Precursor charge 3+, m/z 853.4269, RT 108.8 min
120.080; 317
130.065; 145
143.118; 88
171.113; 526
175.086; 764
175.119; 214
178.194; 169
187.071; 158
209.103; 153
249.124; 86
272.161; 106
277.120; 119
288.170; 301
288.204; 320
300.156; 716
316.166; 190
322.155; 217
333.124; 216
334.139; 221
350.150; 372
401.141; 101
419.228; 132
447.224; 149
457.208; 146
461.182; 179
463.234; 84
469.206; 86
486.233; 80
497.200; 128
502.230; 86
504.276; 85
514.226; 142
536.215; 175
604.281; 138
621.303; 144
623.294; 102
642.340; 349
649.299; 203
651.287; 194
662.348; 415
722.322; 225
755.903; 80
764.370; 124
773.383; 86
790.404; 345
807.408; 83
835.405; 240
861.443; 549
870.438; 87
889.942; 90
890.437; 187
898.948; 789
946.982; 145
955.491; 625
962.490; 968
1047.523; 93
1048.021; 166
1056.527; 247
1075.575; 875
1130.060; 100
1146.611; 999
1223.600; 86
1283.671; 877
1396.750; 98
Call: LGEFW(ox)LGNDNIHALTAQGTSELR
Confidence: 0.90
Calculated monoisotopic mass: 2557.2561 Da; Mass error: +1.1 ppm; Cleavages seen: 18 of 22; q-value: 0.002
Peak assignments:
1146.611,y11
962.490,y9
1283.671,y12
1075.575,y10
898.948,y17^2
300.156,b3
955.491,y18^2
861.443,y8
171.113,b2
662.348,y6
350.150,int FW(ox)
642.340,y12^2
790.404,y7
288.204,y2
120.080,immonium F
288.170,int W(ox)L-28
1056.527,y19^2
334.139,int GEF
322.155,int FW(ox)-28
175.119,y1
649.299,b5
316.166,int W(ox)L
890.437,y17-17^2
536.215,int GEFW(ox)
1048.021,y19-17^2
187.071,int GE
209.103,int HA
447.224,b4
946.982,y18-17^2
621.303,a5
419.228,a4
277.120,int EF
272.161,a3
401.141,int GNDN
1130.060,y20^2
1396.750,y13
1047.523,y19-18^2
889.942,y17-18^2
143.118,a2
870.438,y16^2
773.383,y7-17
249.124,int EF-28
504.276,y4
463.234,int FW(ox)L
755.903,y14^2

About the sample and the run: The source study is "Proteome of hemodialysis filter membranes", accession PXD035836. Taxonomy: Homo sapiens. Sample conditions: material: hemodialysis membrane eluate; clinical group: end stage renal disease; treatment: hemodialysis; extract: chaotropic buffer elution; method: Orbitrap Fusion Lumos. Proteins were proteolysed with trypsin. For these spectra the fragmentation method was HCD.